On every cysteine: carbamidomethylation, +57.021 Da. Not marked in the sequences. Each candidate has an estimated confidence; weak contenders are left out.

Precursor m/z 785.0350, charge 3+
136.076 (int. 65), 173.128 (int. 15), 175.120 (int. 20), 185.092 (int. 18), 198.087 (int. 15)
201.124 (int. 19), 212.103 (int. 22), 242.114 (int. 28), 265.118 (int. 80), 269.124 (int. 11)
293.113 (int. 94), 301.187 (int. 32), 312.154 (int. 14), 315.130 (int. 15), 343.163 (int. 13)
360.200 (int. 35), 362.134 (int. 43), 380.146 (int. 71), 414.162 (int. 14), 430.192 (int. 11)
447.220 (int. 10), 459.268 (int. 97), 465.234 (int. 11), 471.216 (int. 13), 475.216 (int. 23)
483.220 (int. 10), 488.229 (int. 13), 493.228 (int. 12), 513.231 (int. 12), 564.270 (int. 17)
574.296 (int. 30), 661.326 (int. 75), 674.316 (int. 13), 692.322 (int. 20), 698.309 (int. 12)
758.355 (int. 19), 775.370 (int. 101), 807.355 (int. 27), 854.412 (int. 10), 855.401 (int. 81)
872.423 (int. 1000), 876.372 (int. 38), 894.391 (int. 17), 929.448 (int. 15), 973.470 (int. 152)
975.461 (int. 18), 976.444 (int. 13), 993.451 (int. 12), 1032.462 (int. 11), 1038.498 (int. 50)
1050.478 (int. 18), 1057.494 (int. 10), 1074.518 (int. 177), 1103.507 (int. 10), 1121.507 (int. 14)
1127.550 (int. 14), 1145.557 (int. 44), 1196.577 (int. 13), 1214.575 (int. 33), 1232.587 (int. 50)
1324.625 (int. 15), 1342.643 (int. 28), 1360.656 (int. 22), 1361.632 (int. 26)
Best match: YESLAQDSVGASATTPNSDVANR (confident, 99%)
Elemental formula: C96H153N29O40
Monoisotopic mass: 2352.0830 Da
Share of listed intensity explained: 88%
Backbone bonds with an ion: 20 of 22
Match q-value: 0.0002
Organism: Trichoplusia ni
Order not fixed by the main ion series: Y1-E2, A21-N22
Interpreted peaks: 175.12 -> y1, 360.20 -> y3, 459.27 -> y4, 574.30 -> y5, 661.33 -> y6, 775.37 -> y7, 872.42 -> y8, 973.47 -> y9, 1074.52 -> y10, 1145.56 -> y11, 1232.59 -> y12, 1360.66 -> y14, 293.11 -> b2, 380.15 -> b3, 493.23 -> b4, 564.27 -> b5, 692.32 -> b6, 807.36 -> b7, 894.39 -> b8, 993.45 -> b9, 1050.48 -> b10, 1121.51 -> b11, 854.41 -> y8-H2O, 855.40 -> y8-NH3, 1057.49 -> y10-NH3, 1127.55 -> y11-H2O, 1214.58 -> y12-H2O, 1342.64 -> y14-H2O, 362.13 -> b3-H2O, 475.22 -> b4-H2O, 674.32 -> b6-H2O, 876.37 -> b8-H2O, 1032.46 -> b10-H2O, 1103.51 -> b11-H2O, 265.12 -> a2, 465.23 -> a4, 173.13 -> int SL-CO, 201.12 -> int SL, 212.10 -> int PN, 315.13 -> int AQD, 414.16 -> int PNSD, 430.19 -> int QDSV, 513.23 -> int PNSDV, 136.08 -> imm. Y

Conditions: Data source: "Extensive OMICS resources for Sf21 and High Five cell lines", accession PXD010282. Organisms in this study: Spodoptera frugiperda and Trichoplusia ni. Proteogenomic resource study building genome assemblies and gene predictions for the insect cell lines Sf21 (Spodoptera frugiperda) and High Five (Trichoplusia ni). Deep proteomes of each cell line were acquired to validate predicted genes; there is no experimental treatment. Sample conditions: strain: High Five; material: cells; extract: tryptic peptides, high pH reversed-phase prefractionated; method: MaxQuant Andromeda peak list, HCD FTMS. The peptides result from digestion with trypsin. Note that fragments of known charge are reported as if singly charged.